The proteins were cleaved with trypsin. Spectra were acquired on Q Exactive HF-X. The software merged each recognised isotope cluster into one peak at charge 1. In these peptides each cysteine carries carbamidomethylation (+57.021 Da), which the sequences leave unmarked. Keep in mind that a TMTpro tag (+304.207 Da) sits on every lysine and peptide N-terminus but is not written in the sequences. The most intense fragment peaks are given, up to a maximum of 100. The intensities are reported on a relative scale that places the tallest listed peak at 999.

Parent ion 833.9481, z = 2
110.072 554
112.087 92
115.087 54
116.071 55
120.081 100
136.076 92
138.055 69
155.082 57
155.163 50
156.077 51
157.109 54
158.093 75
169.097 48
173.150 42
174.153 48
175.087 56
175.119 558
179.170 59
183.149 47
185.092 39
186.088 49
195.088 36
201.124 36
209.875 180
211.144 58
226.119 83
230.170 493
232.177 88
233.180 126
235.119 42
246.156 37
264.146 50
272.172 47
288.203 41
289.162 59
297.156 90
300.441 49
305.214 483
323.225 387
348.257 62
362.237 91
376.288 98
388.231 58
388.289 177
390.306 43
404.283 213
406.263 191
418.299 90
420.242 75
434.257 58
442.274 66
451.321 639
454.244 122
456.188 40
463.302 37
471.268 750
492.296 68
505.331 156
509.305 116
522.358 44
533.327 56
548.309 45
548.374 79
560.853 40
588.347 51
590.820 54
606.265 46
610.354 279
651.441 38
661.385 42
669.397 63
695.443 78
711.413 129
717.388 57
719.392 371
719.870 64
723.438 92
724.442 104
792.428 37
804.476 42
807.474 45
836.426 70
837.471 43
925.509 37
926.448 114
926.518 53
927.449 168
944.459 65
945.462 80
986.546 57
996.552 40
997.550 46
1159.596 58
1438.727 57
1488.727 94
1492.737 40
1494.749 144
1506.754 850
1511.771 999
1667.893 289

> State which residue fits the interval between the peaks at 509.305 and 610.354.
Measured gap 101.049 versus residue mass 101.048: a match to threonine (T).

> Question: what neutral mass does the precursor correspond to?
1665.882 Da, found by subtracting 1.00728 from the m/z and multiplying the difference by 2.

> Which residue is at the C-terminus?
Arginine (R).

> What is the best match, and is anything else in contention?
- GFTLW(ox)AAEPGAAR (90%)

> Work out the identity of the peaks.
immonium R-NH3 = 112.09, immonium F = 120.08, y1-H2O = 157.11, y1-NH3 = 158.09, y1 = 175.12, int PGA = 226.12, y2 = 246.16, int PGAA = 297.16, intact tag = 305.21, b1 = 362.24, y5-NH3 = 454.24, y5 = 471.27, b2 = 509.31, b3 = 610.35, a4 = 695.44, b4 = 723.44, b5 = 925.51, y9-H2O = 926.45, y9 = 944.46, b6 = 996.55, b6 13C = 997.55

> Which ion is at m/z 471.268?
That's y5 at m/z 471.268, in other words the last 5 residues (PGAAR), charge 1+.